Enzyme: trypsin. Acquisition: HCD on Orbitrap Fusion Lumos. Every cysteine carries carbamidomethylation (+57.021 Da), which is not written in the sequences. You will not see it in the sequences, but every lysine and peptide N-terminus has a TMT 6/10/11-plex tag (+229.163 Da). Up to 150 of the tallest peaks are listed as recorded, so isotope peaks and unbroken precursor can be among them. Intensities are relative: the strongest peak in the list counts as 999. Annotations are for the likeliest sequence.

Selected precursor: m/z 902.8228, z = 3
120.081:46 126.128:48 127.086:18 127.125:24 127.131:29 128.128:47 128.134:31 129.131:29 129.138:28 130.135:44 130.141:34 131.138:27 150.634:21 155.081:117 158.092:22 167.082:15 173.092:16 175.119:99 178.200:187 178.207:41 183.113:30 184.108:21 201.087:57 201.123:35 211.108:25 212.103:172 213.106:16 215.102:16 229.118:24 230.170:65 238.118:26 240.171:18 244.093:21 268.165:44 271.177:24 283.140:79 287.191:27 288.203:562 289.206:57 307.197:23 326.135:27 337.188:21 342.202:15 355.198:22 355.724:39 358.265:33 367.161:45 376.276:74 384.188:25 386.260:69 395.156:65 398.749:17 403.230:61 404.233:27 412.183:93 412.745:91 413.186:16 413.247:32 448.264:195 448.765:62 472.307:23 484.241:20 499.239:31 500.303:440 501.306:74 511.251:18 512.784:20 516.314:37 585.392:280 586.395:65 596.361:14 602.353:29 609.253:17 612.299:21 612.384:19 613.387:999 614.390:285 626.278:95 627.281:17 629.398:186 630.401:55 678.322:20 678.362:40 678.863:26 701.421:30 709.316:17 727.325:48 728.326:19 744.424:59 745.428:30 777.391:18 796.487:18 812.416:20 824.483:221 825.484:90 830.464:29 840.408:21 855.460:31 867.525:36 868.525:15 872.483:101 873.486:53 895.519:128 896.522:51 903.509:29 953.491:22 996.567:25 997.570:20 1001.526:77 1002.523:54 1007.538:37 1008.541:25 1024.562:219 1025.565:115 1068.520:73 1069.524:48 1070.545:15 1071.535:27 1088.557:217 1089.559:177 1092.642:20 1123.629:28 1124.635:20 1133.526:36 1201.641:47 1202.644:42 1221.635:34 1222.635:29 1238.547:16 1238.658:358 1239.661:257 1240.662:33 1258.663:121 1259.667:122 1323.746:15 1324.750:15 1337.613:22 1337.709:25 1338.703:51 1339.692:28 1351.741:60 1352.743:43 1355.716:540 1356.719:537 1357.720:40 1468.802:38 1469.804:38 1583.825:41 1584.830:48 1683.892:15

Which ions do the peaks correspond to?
[(175.119, "y1 +R"), (288.203, "y2 +L"), (403.230, "y3 +D"), (516.314, "y4 +L"), (629.398, "y5 +L"), (744.424, "y6 +D"), (872.483, "y7 +Q"), (1001.526, "y8 +E"), (1088.557, "y9 +S"), (1201.641, "y10 +L"), (1258.663, "y11 +G"), (1355.716, "y12 +P"), (678.362, "y12++"), (1468.802, "y13 +L"), (1583.825, "y14 +D"), (287.191, "b1 +G"), (386.260, "b2 +V"), (500.303, "b3 +N"), (613.387, "b4 +L"), (824.483, "b6 +PN"), (895.519, "b7 +A"), (1024.562, "b8 +E"), (1123.629, "b9 +V"), (1238.658, "b10 +D"), (1351.741, "b11 +L"), (158.092, "y1-NH3"), (271.177, "y2-NH3"), (855.460, "y7-NH3"), (1070.545, "y9-H2O"), (1071.535, "y9-NH3"), (1337.709, "y12-H2O"), (596.361, "b4-NH3"), (1007.538, "b8-NH3"), (1221.635, "b10-NH3"), (358.265, "a2"), (472.307, "a3"), (585.392, "a4"), (796.487, "a6"), (867.525, "a7"), (996.567, "a8"), (1323.746, "a11"), (127.086, "internal PG-CO"), (155.081, "internal PG"), (173.092, "internal AE-CO"), (183.113, "internal LS-H2O"), (184.108, "internal PN-CO"), (201.087, "internal AE"), (201.123, "internal LS"), (211.108, "internal EV-H2O"), (212.103, "internal PN"), (215.102, "internal VD"), (229.118, "internal EV"), (244.093, "internal QD"), (268.165, "internal LPG"), (283.140, "internal PNA"), (342.202, "internal DLL"), (355.198, "internal PGLS"), (412.183, "internal PNAE"), (484.241, "internal PGLSE"), (511.251, "internal PNAEV"), (612.299, "internal PGLSEQ"), (626.278, "internal PNAEVD"), (230.170, "tag ion"), (126.128, "reporter ion"), (127.125, "reporter ion"), (127.131, "reporter ion"), (128.128, "reporter ion"), (128.134, "reporter ion"), (129.131, "reporter ion"), (129.138, "reporter ion"), (130.135, "reporter ion"), (130.141, "reporter ion"), (131.138, "reporter ion"), (213.106, "internal PN isotope"), (289.206, "y2 isotope"), (404.233, "y3 isotope"), (413.186, "internal PNAE isotope"), (501.306, "b3 isotope"), (586.395, "a4 isotope"), (614.390, "b4 isotope"), (627.281, "internal PNAEVD isotope"), (630.401, "y5 isotope"), (678.863, "y12++ isotope"), (745.428, "y6 isotope"), (825.484, "b6 isotope"), (868.525, "a7 isotope"), (873.486, "y7 isotope"), (896.522, "b7 isotope"), (997.570, "a8 isotope"), (1002.523, "y8 isotope"), (1008.541, "b8-NH3 isotope"), (1025.565, "b8 isotope"), (1089.559, "y9 isotope"), (1124.635, "b9 isotope"), (1202.644, "y10 isotope"), (1222.635, "b10-NH3 isotope"), (1239.661, "b10 isotope"), (1240.662, "b10 2nd isotope"), (1259.667, "y11 isotope"), (1324.750, "a11 isotope"), (1352.743, "b11 isotope"), (1356.719, "y12 isotope"), (1357.720, "y12 2nd isotope"), (1469.804, "y13 isotope"), (1584.830, "y14 isotope")]

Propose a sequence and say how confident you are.
GVNLPNAEVDLPGLSEQDLLDLR
ID confidence: 0.99

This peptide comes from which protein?
Pyruvate kinase PKLR (Pklr, P53657), residues 251 to 273.

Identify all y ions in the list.
y1, y2, y3, y4, y5, y6, y7, y8, y9, y10, y11, y12, y13 and y14.

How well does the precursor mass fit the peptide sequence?
Calculated m/z 902.8219 implies an error of +1.0 ppm.